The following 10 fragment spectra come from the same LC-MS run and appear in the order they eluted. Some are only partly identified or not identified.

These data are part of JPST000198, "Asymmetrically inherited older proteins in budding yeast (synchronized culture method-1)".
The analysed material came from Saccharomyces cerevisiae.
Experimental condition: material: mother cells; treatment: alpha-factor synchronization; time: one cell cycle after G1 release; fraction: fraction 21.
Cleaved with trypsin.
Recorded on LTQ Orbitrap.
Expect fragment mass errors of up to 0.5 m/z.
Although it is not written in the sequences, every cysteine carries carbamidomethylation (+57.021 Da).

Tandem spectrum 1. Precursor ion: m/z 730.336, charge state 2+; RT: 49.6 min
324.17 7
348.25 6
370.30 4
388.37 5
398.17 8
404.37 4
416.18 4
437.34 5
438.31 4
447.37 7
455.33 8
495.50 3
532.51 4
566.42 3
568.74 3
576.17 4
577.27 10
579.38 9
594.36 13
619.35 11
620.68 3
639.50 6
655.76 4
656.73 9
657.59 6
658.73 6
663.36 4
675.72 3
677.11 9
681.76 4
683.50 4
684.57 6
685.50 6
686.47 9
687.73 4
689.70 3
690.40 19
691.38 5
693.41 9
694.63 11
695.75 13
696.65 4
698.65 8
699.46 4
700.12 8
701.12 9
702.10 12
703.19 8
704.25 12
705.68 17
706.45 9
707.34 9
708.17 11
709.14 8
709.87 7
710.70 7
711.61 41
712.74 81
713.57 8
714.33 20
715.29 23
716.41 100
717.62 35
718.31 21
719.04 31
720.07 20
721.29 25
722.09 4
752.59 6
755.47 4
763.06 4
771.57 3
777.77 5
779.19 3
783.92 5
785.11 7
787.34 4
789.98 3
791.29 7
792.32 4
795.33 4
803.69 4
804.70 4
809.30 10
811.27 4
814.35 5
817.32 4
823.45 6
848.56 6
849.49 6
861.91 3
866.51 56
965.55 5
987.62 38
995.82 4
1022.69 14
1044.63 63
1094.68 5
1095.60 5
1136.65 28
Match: YCNGVGNTFVNSK
Estimated confidence: very strong
Other contenders: none
Chemical formula: C62H94N18O21S
Calculated mass: 1458.6562 Da
Identified fragments: {"y4": 447.37, "y7": 809.30, "y8": 866.51, "y9": 965.55, "y10": 1022.69, "y11": 1136.65, "b2": 324.17, "b5-NH3": 577.27, "b10-NH3": 1095.60, "a5": 566.42, "b5 or y5": 594.36, "prec-H2O 2+": 721.29}

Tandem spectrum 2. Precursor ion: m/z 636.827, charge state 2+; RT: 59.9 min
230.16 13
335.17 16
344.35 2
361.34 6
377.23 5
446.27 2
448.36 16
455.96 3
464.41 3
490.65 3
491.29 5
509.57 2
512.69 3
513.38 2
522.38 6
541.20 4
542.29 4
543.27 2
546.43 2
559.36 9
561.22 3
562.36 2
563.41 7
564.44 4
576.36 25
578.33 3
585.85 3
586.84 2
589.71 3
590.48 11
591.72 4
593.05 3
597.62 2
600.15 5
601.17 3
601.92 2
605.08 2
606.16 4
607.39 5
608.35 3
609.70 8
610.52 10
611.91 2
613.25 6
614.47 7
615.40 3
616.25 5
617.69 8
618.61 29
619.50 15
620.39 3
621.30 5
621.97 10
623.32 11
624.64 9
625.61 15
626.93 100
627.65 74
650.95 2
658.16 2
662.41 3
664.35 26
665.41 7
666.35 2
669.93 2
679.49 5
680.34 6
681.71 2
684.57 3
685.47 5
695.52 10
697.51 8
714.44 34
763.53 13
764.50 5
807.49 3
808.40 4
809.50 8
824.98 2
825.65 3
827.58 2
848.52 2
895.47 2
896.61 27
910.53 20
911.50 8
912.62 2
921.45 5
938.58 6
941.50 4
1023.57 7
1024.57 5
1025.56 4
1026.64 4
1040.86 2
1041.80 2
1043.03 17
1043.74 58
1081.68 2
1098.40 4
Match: none found

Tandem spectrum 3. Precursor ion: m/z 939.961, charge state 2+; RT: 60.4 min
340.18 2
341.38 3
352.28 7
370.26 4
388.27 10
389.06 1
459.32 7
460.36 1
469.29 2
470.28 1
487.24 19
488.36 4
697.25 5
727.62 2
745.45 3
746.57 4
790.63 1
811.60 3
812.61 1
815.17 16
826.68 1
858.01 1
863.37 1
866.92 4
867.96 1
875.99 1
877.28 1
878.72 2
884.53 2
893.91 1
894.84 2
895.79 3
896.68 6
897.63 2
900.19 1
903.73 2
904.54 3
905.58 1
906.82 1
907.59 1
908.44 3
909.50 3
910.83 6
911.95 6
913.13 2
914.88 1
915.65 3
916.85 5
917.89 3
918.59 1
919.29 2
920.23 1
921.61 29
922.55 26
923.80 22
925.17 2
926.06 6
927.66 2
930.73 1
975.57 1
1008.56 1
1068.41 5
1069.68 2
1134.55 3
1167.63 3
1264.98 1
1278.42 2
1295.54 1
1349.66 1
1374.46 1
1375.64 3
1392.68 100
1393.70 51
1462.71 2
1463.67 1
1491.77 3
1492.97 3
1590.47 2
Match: YSHVPQVCYGSALQAAK
Estimated confidence: very strong
Other contenders: none
Chemical formula: C83H127N23O25S
Calculated mass: 1877.9094 Da
Identified fragments: {"y8": 745.45, "y9": 908.44, "y10": 1068.41, "y11": 1167.63, "y13": 1392.68, "y14": 1491.77, "y14 2+": 746.57, "y15 2+": 815.17, "b3": 388.27, "b4": 487.24, "b7": 811.60, "b9": 1134.55, "b13": 1462.71, "b16 2+": 866.92, "y13-NH3": 1375.64, "b3-H2O": 370.26, "a4": 459.32, "b4 isotope": 488.36, "b7 isotope": 812.61, "y13 isotope": 1393.70, "b13 isotope": 1463.67}

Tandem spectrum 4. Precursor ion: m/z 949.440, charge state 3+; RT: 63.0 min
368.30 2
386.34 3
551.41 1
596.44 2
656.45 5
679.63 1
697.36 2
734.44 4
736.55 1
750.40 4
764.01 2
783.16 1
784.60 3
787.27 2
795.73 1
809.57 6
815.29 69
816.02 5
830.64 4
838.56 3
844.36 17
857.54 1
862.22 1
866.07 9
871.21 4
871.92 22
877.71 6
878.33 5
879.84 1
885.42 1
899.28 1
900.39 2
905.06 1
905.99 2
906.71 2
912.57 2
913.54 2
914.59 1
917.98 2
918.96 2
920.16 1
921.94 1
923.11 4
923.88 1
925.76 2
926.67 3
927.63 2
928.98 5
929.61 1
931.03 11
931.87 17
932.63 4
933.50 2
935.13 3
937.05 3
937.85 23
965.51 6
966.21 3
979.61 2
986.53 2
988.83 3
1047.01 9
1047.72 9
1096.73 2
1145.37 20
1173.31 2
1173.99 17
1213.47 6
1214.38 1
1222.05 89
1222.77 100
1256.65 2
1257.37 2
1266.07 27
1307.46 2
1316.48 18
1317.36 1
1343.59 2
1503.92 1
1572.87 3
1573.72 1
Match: TNTSPGPVYGNVCRPFLDNTPSHCR
Estimated confidence: very strong
Other contenders: none
Chemical formula: C120H184N38O39S2
Calculated mass: 2845.3024 Da
Identified fragments: {"y5": 656.45, "y12 2+": 750.40, "y13 2+": 830.64, "y15 2+": 937.05, "y16 2+": 965.51, "y17 2+": 1047.01, "y19 2+": 1145.37, "y20 2+": 1173.99, "y21 2+": 1222.05, "y21 3+": 815.29, "y22 2+": 1266.07, "y22 3+": 844.36, "y23 2+": 1316.48, "b17 2+": 931.03, "b18-H2O 2+": 979.61}

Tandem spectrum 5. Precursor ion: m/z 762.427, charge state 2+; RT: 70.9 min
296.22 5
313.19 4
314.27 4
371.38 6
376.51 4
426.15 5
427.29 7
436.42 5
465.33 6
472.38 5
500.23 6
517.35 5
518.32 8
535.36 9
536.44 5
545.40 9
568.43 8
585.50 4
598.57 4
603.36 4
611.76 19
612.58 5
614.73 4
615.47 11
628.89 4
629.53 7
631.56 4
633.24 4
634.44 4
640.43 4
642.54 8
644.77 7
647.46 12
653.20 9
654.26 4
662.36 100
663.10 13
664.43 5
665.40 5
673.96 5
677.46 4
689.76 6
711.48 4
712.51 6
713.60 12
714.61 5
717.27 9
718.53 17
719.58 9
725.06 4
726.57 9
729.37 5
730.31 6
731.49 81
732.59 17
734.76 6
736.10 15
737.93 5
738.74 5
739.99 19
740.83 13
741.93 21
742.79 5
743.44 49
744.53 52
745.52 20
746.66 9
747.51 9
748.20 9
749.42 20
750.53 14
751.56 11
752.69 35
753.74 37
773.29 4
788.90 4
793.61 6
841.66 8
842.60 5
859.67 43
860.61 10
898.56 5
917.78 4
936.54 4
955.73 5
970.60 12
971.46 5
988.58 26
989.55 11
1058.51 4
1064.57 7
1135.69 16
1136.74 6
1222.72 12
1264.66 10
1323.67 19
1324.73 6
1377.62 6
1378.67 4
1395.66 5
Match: TVTSFEKPVFQLK
Estimated confidence: very strong
Other contenders: none
Chemical formula: C72H114N16O20
Calculated mass: 1522.8395 Da
Identified fragments: {"y4": 535.36, "y5": 634.44, "y6": 731.49, "y7": 859.67, "y8": 988.58, "y9": 1135.69, "y9 2+": 568.43, "y10": 1222.72, "y11": 1323.67, "y11 2+": 662.36, "b6": 665.40, "b11": 1264.66, "y4-H2O": 517.35, "y8-H2O": 970.60, "b5-H2O or y4-NH3": 518.32, "prec-H2O 2+": 753.74, "y6 isotope": 732.59, "y7 isotope": 860.61, "y11 isotope": 1324.73}

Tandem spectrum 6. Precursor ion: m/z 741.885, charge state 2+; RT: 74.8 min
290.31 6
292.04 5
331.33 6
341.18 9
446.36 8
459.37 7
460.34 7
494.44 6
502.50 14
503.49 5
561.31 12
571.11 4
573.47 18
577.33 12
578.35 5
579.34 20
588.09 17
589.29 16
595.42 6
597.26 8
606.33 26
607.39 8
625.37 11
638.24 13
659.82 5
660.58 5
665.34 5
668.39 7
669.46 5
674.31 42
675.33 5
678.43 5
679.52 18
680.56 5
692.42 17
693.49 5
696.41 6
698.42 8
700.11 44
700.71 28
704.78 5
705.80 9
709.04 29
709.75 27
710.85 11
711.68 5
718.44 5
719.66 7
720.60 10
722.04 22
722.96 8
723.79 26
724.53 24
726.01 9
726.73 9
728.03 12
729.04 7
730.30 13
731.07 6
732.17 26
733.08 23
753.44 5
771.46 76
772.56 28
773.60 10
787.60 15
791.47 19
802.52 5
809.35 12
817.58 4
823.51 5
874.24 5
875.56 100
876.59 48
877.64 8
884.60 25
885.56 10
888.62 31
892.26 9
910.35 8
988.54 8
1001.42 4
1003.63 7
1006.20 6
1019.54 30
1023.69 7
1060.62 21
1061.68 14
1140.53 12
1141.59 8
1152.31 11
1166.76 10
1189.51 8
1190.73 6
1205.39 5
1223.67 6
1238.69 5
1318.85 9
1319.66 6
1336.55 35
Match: SGATFMTITNGAAIK
Estimated confidence: very strong
Other contenders: none
Chemical formula: C64H107N17O21S
Calculated mass: 1481.7548 Da
Identified fragments: {"y3": 331.33, "y5": 459.37, "y6": 573.47, "y7": 674.31, "y8": 787.60, "y9": 888.62, "y10": 1019.54, "y11": 1166.76, "y14 2+": 698.42, "b6": 595.42, "b7": 696.41, "b8": 809.35, "b9": 910.35, "b13": 1223.67, "b14": 1336.55, "y10-H2O": 1001.42, "b6-H2O": 577.33, "b8-H2O": 791.47, "b9-H2O": 892.26, "a7": 668.39, "b6-H2O isotope": 578.35, "y7 isotope": 675.33}

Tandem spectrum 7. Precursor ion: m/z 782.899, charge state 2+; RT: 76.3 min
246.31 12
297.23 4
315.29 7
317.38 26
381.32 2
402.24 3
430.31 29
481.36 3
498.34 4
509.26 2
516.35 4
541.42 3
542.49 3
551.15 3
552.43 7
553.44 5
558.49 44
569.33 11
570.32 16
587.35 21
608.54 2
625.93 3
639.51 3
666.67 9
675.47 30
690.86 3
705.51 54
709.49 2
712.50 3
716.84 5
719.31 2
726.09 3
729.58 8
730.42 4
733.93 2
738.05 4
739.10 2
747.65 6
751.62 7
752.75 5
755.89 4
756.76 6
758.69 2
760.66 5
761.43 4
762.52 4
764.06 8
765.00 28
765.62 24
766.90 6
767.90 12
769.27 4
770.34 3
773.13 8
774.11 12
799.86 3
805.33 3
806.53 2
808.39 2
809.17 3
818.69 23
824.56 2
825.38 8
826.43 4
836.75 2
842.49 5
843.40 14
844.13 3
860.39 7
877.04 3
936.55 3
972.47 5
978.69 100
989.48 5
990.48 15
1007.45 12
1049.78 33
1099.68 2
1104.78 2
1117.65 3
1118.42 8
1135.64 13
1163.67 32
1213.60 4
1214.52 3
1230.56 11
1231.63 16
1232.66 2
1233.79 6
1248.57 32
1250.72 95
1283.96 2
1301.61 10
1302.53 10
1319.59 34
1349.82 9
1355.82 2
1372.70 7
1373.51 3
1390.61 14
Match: NTVSNACLFQIAAR
Estimated confidence: very strong
Other contenders: none
Chemical formula: C66H109N21O21S
Calculated mass: 1563.7828 Da
Identified fragments: {"y2": 246.31, "y3": 317.38, "y4": 430.31, "y5": 558.49, "y6": 705.51, "y7": 818.69, "y8": 978.69, "y9": 1049.78, "y10": 1163.67, "y11": 1250.72, "y12": 1349.82, "y12 2+": 675.47, "b3": 315.29, "b4": 402.24, "b5": 516.35, "b6": 587.35, "b8": 860.39, "b9": 1007.45, "b10": 1135.64, "b11": 1248.57, "b12": 1319.59, "b13": 1390.61, "y5-NH3": 541.42, "y11-NH3": 1233.79, "y12-H2O 2+": 666.67, "b3-H2O": 297.23, "b5-H2O": 498.34, "b6-H2O": 569.33, "b6-NH3": 570.32, "b7-H2O": 729.58, "b8-H2O": 842.49, "b8-NH3": 843.40, "b9-H2O": 989.48, "b9-NH3": 990.48, "b10-H2O": 1117.65, "b11-H2O": 1230.56, "b11-NH3": 1231.63, "b12-H2O": 1301.61, "b13-H2O": 1372.70, "prec-H2O 2+": 774.11, "b12-H2O isotope": 1302.53, "b13-H2O isotope": 1373.51}

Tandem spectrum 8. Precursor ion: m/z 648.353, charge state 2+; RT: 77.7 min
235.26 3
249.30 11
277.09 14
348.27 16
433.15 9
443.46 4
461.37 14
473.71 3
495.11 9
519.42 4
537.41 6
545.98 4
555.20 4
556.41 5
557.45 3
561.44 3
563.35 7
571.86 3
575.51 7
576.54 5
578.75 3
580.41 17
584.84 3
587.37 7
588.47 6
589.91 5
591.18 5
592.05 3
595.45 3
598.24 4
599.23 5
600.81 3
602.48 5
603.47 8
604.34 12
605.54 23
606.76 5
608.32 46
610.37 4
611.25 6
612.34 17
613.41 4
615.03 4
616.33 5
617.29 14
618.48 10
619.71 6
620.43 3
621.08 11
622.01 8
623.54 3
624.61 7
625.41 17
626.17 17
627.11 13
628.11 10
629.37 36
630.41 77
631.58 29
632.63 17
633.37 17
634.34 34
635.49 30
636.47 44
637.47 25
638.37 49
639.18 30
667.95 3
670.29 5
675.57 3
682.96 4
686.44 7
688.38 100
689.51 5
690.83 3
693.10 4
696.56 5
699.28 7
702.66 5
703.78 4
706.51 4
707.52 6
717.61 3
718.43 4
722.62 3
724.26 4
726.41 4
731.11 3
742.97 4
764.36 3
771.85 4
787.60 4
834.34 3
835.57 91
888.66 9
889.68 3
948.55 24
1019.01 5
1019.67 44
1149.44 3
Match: YLALFPNSGSVK
Estimated confidence: very strong
Other contenders: none
Chemical formula: C61H94N14O17
Calculated mass: 1294.6921 Da
Identified fragments: {"y7": 688.38, "y8": 835.57, "y9": 948.55, "y10": 1019.67, "b2": 277.09, "b3": 348.27, "b4": 461.37, "b5": 608.32, "b4-H2O": 443.46, "b8-H2O": 888.66, "a2": 249.30, "a5": 580.41, "y7 isotope": 689.51, "b8-H2O isotope": 889.68}

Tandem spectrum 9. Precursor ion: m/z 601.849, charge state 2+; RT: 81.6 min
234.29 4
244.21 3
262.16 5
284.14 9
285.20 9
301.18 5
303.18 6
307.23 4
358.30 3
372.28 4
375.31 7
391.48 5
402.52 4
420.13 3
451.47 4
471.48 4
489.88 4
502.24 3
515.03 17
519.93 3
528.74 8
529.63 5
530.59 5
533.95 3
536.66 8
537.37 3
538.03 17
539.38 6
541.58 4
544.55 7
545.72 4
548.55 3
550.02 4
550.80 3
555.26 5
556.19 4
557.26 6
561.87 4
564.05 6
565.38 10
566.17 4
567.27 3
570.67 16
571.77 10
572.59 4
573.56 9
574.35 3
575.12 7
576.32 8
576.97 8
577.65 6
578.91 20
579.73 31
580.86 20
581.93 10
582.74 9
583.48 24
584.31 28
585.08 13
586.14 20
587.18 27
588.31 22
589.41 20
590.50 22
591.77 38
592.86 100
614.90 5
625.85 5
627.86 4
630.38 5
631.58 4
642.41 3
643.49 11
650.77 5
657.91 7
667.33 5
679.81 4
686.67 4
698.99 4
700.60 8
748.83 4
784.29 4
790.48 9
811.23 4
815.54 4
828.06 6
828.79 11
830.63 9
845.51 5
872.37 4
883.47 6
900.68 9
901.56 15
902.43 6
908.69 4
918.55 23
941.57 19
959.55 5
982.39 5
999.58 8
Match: NFLQNALVVGK
Estimated confidence: very strong
Other contenders: none
Chemical formula: C55H91N15O15
Calculated mass: 1201.6819 Da
Identified fragments: {"y3": 303.18, "y5": 515.03, "y6": 586.14, "y9": 941.57, "b2": 262.16, "b9": 999.58, "b7-NH3": 784.29, "b9-NH3": 982.39, "prec-H2O 2+": 592.86}

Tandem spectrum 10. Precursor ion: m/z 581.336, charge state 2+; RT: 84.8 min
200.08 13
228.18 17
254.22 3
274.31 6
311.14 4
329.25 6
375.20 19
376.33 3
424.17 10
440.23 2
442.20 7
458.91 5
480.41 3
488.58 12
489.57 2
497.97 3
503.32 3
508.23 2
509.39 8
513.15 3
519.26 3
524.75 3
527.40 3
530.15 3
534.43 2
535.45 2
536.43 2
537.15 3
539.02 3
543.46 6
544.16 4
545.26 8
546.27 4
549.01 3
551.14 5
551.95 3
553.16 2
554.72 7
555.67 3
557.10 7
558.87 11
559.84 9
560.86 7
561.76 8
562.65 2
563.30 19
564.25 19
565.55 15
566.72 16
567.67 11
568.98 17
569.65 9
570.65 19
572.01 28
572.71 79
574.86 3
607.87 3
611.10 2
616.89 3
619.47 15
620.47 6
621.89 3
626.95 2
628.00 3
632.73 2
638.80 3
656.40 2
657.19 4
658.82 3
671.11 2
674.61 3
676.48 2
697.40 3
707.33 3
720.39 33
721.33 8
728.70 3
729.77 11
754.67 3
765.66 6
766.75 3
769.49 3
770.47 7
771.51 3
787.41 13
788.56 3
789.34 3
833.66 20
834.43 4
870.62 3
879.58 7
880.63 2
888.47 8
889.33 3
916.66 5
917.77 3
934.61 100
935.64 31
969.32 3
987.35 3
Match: NITLTMLTVR
Estimated confidence: very strong
Other contenders: none
Chemical formula: C50H92N14O15S
Calculated mass: 1160.6587 Da
Identified fragments: {"y2": 274.31, "y3": 375.20, "y4": 488.58, "y5": 619.47, "y6": 720.39, "y7": 833.66, "y8": 934.61, "b2": 228.18, "b3": 329.25, "b5": 543.46, "b7": 787.41, "b8": 888.47, "y8-H2O": 916.66, "b3-H2O": 311.14, "b4-H2O": 424.17, "b6-H2O": 656.40, "b7-H2O": 769.49, "b7-NH3": 770.47, "b8-H2O": 870.62, "a2": 200.08, "prec-H2O 2+": 572.71, "y3 isotope": 376.33, "y4 isotope": 489.57, "y5 isotope": 620.47, "y6 isotope": 721.33, "b7-NH3 isotope": 771.51, "b7 isotope": 788.56, "b8 isotope": 889.33, "y8-H2O isotope": 917.77, "y8 isotope": 935.64}